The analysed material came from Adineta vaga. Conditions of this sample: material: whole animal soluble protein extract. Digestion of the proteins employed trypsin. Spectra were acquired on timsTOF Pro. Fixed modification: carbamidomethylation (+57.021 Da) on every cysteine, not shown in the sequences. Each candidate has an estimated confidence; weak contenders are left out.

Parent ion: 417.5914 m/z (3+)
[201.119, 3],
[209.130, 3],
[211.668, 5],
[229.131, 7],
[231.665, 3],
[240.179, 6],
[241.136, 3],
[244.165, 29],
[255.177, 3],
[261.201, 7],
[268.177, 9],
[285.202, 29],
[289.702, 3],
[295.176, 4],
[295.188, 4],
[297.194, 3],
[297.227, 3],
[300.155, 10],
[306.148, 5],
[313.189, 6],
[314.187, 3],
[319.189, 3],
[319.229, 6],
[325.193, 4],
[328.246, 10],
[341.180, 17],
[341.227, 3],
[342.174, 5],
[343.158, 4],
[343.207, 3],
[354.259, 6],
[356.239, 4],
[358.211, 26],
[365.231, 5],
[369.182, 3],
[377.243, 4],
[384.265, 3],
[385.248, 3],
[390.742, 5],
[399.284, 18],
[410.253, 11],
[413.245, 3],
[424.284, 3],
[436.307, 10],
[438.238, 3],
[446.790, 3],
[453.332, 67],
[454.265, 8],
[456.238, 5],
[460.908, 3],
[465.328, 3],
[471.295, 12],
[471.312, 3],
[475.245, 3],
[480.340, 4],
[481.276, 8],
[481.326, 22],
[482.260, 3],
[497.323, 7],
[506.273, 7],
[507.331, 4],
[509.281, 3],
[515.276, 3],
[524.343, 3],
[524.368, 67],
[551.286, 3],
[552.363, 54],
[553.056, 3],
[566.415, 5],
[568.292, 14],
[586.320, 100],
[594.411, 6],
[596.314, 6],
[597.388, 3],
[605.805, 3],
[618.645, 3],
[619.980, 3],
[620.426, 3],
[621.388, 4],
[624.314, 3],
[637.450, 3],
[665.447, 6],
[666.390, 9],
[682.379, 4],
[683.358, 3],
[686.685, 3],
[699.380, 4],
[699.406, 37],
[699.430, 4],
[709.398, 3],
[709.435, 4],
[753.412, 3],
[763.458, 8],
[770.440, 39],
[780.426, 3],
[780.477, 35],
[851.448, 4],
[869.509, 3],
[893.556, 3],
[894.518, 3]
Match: RKPVAIDLNPK
Certainty: confident
PTMs: none | Molecular formula: C56H99N17O15 | Calculated monoisotopic mass: 1249.7507 Da | Precursor error: +1.4 ppm | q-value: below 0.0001 | Order not shown by the fragments: R1-K2, P10-K11
Assigned peaks: 244.165 [y2+], 268.177 [b2-NH3+], 285.202 [b2+], 300.155 [internal AID], 341.180 [y3-NH3+], 354.259 [a3+], 358.211 [y3+], 365.231 [b3-NH3+], 390.742 [b7++], 453.332 [a4+], 454.265 [y4-NH3+], 471.295 [y4+], 481.326 [b4+], 524.368 [a5+], 552.363 [b5+], 586.320 [y5+], 637.450 [a6+], 665.447 [b6+], 682.379 [y6-NH3+], 699.406 [y6+], 753.412 [y7-NH3+], 763.458 [b7-NH3+], 770.440 [y7+], 780.477 [b7+], 869.509 [y8+], 893.556 [b8+]